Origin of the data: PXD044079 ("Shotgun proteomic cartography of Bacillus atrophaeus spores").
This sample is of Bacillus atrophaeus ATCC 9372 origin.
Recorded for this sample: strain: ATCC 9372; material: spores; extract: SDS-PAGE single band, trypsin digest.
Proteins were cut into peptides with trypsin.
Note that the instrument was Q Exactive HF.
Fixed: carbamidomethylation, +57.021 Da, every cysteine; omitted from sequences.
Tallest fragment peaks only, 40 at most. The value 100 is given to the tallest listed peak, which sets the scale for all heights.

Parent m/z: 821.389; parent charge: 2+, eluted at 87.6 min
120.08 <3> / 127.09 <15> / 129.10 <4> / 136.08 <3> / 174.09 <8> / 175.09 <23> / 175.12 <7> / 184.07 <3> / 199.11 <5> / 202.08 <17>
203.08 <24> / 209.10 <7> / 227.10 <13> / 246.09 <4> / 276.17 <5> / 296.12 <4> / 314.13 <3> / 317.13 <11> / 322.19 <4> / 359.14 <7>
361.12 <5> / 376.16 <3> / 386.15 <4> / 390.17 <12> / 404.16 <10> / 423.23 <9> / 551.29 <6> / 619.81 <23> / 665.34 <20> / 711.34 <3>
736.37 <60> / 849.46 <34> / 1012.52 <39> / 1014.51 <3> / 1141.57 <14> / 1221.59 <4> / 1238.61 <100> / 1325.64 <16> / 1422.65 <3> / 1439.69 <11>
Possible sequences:
1) AMNSPEYIANQFTR | 99%
PTMs: none | Formula: C71H108N20O23S | Bond coverage: 12 of 13 | Source protein: Processing protease (BATR1942_06235, A0ABM5LWW2) | Protein positions: 370-383 | Observed mass: 1640.763 Da
Peak assignments: 1238.61 (y10), 736.37 (y6), 1012.52 (y8), 849.46 (y7), 203.08 (b2), 619.81 (y10++), 175.09 (a2), 665.34 (y5), 202.08 (int(NS)), 1325.64 (y11), 1141.57 (y9), 227.10 (int(PE)), 390.17 (int(PEY)), 317.13 (b3), 1439.69 (y12), 404.16 (b4), 423.23 (y3), 174.09 (int(NS-CO)), 175.12 (y1), 551.29 (y4), 276.17 (y2), 199.11 (int(PE-CO)), 246.09 (int(MN)), 1221.59 (y10-NH3), 386.15 (b4-H2O), 296.12 (int(SPE-H2O)), 1422.65 (y12-NH3), 376.16 (a4), 120.08 (immonium F), 136.08 (immonium Y), 184.07 (int(NS-H2O)), 314.13 (int(SPE)), 711.34 (y12-H2O++)